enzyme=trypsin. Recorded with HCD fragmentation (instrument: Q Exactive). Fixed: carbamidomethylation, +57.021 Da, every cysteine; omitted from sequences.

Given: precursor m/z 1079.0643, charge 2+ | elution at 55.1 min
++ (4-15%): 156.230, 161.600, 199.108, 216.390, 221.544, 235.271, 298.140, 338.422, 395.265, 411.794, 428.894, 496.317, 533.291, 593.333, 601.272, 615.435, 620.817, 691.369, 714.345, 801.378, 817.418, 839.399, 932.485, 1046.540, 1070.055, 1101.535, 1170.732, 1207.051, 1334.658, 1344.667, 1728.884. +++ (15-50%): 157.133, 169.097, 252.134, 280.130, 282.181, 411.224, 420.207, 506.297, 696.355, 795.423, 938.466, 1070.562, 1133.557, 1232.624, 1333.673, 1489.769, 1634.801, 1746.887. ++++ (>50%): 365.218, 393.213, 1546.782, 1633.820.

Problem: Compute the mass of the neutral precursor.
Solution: The value is 2156.114 Da, the product of (m/z − 1.00728) and 2.

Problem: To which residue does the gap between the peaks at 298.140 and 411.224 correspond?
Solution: Peak-to-peak difference 113.084; matches leucine or isoleucine (L/I), residue mass 113.084.

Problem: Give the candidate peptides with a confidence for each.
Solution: EPALLSGGVTVSGGHVYIGSEK [99%]

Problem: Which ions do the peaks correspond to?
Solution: int PA at 169.10, a2 at 199.11, b3-H2O at 280.13, int PAL at 282.18, b3 at 298.14, b4-H2O at 393.21, int PALL at 395.27, b4 at 411.22, y4 at 420.21, b5-H2O at 506.30, y5 at 533.29, b6-H2O at 593.33, y6 at 696.36, y7 at 795.42, y17 2+ at 817.42, y8 at 932.49, p-H2O 2+ at 1070.06, p-NH3 2+ at 1070.56, y11 at 1133.56, y12 at 1232.62, y13 at 1333.67, y15 at 1489.77, y16 at 1546.78, y17 at 1633.82, y18-H2O at 1728.88, y18 at 1746.89

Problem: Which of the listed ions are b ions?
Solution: b3 and b4.